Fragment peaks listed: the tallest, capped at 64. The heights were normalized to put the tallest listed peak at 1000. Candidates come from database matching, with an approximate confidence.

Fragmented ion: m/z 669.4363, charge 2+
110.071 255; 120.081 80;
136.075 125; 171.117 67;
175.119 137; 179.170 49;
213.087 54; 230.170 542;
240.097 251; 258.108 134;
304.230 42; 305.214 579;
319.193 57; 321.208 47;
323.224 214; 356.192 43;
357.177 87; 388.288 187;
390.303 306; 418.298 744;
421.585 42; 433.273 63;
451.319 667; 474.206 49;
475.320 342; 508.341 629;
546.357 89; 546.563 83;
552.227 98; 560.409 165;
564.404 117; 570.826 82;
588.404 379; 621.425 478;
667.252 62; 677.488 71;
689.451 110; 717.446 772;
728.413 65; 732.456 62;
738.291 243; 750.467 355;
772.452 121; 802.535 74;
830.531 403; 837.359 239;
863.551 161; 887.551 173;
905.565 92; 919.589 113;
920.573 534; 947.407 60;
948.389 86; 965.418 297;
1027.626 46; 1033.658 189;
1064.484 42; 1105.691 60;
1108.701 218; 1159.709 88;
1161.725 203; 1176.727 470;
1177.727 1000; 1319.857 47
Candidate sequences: {"(+304.21)-LGLELGK(+304.21)": "95%"}
Molecular formula: C49[13C]14H110N10[15N]4O16
Calculated mass: 1336.8575 Da
Residues the ladder does not order: none
Peak identities: 717.446 -> b4, 418.298 -> b1, 451.319 -> y1, 508.341 -> y2, 305.214 -> tag ion, 920.573 -> y6, 621.425 -> y3, 830.531 -> b5, 588.404 -> b3, 750.467 -> y4, 475.320 -> b2, 390.303 -> a1, 887.551 -> b6, 560.409 -> a3, 863.551 -> y5, 689.451 -> a4, 802.535 -> a5, 732.456 -> y4-H2O

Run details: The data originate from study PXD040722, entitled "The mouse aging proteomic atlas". In terms of species, the sample is from Mus musculus. The proteins were cleaved with trypsin. Instrument | Orbitrap Fusion Lumos.